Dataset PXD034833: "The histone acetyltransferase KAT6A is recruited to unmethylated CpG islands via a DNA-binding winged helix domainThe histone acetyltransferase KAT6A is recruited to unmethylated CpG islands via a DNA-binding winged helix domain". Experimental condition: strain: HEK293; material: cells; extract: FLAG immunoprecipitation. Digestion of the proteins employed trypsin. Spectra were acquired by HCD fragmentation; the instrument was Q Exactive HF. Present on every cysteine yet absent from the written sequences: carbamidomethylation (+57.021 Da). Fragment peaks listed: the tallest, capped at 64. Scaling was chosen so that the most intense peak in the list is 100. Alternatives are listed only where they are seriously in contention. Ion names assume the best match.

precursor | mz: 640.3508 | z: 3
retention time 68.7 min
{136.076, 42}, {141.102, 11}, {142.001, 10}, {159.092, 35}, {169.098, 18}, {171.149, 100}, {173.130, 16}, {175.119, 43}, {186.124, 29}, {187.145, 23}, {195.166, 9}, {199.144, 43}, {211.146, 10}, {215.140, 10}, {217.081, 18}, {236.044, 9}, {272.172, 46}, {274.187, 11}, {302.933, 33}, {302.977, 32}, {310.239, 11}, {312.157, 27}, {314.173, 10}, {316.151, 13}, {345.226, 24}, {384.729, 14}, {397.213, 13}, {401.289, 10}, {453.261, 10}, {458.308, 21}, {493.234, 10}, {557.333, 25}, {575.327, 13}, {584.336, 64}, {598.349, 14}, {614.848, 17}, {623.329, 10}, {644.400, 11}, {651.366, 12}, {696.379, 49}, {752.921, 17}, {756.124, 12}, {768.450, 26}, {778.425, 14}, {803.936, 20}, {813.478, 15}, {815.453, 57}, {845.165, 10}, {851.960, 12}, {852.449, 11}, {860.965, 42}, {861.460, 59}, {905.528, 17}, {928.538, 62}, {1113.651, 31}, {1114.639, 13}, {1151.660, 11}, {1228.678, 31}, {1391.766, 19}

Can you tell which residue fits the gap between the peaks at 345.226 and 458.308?
Spacing 113.082 -> leucine or isoleucine (L/I), residue mass 113.084.

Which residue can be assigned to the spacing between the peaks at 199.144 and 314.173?
The step is 115.029; aspartate (D) has residue mass 115.027 and matches it.

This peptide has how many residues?
Residue count: 17.

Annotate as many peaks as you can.
175.119 -> y1; 274.187 -> y2; 345.226 -> y3; 458.308 -> y4; 644.400 -> y5; 815.453 -> y7; 928.538 -> y8; 1113.651 -> y10; 557.333 -> y10++; 1228.678 -> y11; 614.848 -> y11++; 1391.766 -> y12; 696.379 -> y12++; 752.921 -> y13++; 860.965 -> y15++; 199.144 -> b2; 314.173 -> b3; 851.960 -> y15-H2O++; 852.449 -> y15-NH3++; 397.213 -> b4-H2O; 171.149 -> a2; 186.124 -> internal GK; 187.145 -> internal TL-CO; 215.140 -> internal TL; 217.081 -> internal DT; 316.151 -> internal VDT; 493.234 -> internal DTLY; 136.076 -> imm Y; 159.092 -> imm W; 861.460 -> y15++ M+1

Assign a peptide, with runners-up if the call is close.
VVDTLYDGKLGNWLAVR
Reliability: very high, 99%

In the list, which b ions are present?
b2 and b3.

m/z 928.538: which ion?
Peak m/z 928.538 -> y8: the last 8 residues (LGNWLAVR), charge 1+.

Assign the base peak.
The signal at m/z 171.149 is annotated a2: the first 2 residues (VV), charge 1+, minus CO.